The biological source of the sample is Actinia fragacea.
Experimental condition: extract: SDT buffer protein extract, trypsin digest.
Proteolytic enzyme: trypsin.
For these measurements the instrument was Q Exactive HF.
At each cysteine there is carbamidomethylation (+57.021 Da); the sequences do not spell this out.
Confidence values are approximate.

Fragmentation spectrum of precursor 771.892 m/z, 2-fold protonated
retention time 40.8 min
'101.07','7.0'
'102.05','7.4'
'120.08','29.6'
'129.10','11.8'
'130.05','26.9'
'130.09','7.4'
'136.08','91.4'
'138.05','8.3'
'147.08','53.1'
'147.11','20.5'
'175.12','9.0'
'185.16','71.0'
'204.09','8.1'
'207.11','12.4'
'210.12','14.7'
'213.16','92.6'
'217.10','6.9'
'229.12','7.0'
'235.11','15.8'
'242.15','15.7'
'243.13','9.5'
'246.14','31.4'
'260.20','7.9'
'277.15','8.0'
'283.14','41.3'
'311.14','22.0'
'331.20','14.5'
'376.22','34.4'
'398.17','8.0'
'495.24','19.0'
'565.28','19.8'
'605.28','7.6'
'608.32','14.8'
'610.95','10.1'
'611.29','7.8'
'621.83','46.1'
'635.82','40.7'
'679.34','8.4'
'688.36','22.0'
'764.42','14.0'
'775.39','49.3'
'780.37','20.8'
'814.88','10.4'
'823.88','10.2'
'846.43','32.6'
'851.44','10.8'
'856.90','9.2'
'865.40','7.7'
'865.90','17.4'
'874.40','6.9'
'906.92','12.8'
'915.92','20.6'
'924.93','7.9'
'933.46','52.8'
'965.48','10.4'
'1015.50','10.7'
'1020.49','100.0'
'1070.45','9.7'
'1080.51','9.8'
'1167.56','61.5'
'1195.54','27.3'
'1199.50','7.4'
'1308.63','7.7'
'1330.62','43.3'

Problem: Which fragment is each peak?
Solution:
y1: 147.11
y2: 260.20
y6: 688.36
y7: 775.39
y8: 846.43
y9: 933.46
y10: 1020.49
y11: 1167.56
y12: 1330.62
b2: 213.16
b3: 376.22
y1-18: 129.10
y1-17: 130.09
b6-18: 679.34
a2: 185.16
internal FS-28: 207.11
internal FS-18: 217.10
internal FS: 235.11
internal EI: 243.13
internal LY: 277.15
internal YF-28: 283.14
internal YF: 311.14
internal YFS: 398.17
immonium Q: 101.07
immonium E: 102.05
immonium F: 120.08
immonium Y: 136.08

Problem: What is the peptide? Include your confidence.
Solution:
  VLYFSSASGNQEIK (99%)